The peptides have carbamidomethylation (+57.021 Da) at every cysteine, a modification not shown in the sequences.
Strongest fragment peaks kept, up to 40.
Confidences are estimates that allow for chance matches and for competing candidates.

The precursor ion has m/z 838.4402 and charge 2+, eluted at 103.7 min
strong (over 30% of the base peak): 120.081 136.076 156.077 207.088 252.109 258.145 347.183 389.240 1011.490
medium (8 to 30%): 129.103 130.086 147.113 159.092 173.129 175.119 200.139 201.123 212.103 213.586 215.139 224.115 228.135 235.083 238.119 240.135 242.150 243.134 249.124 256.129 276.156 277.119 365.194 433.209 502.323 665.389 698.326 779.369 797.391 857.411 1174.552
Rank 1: HNIGFEVVDYILEK
Chance of being right: 0.99
PTMs: none
Calculated mass: 1674.8617 Da
Mass error: +2.5 ppm
Explained intensity: 76%
Protein: Peptidyl-tRNA hydrolase (pth, Q6YP15)
Protein's organism: Staphylococcus aureus
Observed mass: 1674.866 Da
Order not fixed by the main ion series: H1-N2, G4-E6, V8-D9
Identified fragments: 252.109 is b2 | 136.076 is immonium Y | 120.081 is immonium F | 1011.490 is b9 | 347.183 is b3-H2O | 258.145 is y2-H2O | 389.240 is y3 | 129.103 is y1-H2O | 235.083 is b2-NH3 | 147.113 is y1 | 698.326 is b6 | 365.194 is b3 | 797.391 is b7 | 1174.552 is b10 | 276.156 is y2 | 228.135 is int NI | 130.086 is y1-NH3 | 249.124 is int FE-CO | 200.139 is int NI-CO | 277.119 is int FE | 215.139 is int LE-CO | 665.389 is y5 | 433.209 is int GFEV | 243.134 is int LE | 502.323 is y4 | 224.115 is a2

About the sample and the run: Sample origin: Staphylococcus aureus. Sample conditions: strain: SA191REV (sequence type 239); material: cells; medium: LB. Proteolysis: trypsin. The measurements were made on Q Exactive HF.